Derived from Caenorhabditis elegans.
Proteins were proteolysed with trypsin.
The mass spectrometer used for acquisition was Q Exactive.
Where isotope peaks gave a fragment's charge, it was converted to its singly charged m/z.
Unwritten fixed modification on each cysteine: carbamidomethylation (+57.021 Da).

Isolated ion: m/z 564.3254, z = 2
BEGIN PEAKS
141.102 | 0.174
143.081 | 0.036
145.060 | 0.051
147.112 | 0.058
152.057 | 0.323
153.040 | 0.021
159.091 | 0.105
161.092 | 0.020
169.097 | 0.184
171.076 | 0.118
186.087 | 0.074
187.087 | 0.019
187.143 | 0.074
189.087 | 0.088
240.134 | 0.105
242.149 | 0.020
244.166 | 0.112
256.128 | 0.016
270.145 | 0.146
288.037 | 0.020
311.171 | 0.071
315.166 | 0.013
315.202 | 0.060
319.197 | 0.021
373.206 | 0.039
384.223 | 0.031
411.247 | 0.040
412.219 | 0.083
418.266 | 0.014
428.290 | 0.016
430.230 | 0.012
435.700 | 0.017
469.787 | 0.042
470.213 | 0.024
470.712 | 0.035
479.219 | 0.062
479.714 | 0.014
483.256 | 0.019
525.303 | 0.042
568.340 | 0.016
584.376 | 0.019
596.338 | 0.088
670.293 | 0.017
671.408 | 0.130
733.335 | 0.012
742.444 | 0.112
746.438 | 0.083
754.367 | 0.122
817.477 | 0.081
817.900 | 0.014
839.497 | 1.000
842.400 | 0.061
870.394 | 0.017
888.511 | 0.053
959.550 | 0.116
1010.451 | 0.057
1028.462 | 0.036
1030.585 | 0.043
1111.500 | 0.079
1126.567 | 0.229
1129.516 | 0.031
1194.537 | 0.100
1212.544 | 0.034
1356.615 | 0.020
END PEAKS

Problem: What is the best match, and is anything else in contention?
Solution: PAAAAGLSAVATK
Confidence: 99%
Runners-up: -

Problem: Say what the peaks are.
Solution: 141.102 is a2; 147.112 is y1; 169.097 is b2; 240.134 is b3; 242.149 is internal-AGL; 311.171 is b4; 319.197 is y3; 418.266 is y4; 671.408 is y7-H2O; 746.438 is y8; 817.477 is y9; 888.511 is y10; 959.550 is y11; 1030.585 is y12

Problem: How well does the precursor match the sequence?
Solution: Compared with the calculated m/z (564.3246), the error amounts to +1.4 ppm.

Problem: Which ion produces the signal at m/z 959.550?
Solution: That peak, m/z 959.550, is y11: the last 11 residues (AAAGLSAVATK), charge 1+.